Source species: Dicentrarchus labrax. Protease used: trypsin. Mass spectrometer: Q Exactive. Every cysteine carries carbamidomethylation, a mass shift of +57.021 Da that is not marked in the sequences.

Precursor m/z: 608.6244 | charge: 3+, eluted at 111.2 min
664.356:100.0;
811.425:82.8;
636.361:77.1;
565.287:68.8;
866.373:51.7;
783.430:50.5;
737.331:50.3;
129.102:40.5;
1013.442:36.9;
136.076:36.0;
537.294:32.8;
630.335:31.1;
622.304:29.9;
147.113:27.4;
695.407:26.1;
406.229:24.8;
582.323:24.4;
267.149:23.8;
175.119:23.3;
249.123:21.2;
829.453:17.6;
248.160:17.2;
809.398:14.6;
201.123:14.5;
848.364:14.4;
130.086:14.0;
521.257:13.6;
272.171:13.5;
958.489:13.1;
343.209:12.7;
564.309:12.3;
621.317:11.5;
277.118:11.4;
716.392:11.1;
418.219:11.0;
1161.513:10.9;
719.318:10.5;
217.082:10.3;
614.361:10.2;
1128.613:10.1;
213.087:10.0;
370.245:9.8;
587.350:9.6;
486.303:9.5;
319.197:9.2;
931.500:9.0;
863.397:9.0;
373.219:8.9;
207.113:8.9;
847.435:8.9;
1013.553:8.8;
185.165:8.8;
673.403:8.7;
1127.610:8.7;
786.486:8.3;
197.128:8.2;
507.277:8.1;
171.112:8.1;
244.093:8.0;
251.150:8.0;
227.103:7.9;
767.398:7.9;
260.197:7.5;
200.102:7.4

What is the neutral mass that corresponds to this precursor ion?
1822.851 Da, the result of (m/z minus 1.00728) times 3.

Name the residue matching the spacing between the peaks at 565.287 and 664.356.
The residue mass of valine (V) is 99.068, which matches the gap of 99.069.

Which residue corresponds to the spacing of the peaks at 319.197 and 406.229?
Spacing 87.032 -> serine (S), residue mass 87.032.

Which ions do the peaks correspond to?
m/z 129.102: y1-18
m/z 130.086: y1-17
m/z 147.113: y1
m/z 217.082: internal DT
m/z 248.160: y2
m/z 249.123: internal FE-28
m/z 277.118: internal FE
m/z 319.197: y3
m/z 406.229: y4
m/z 418.219: b4
m/z 521.257: y5
m/z 537.294: a5
m/z 565.287: b5
m/z 622.304: y6
m/z 636.361: a6
m/z 664.356: b6
m/z 719.318: y7-18
m/z 737.331: y7
m/z 783.430: a7
m/z 811.425: b7
m/z 848.364: y8-18
m/z 866.373: y8
m/z 958.489: b8
m/z 1013.442: y9

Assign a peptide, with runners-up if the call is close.
RGFGFVFFEDTDSATK (high)

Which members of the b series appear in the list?
b4, b5, b6, b7 and b8.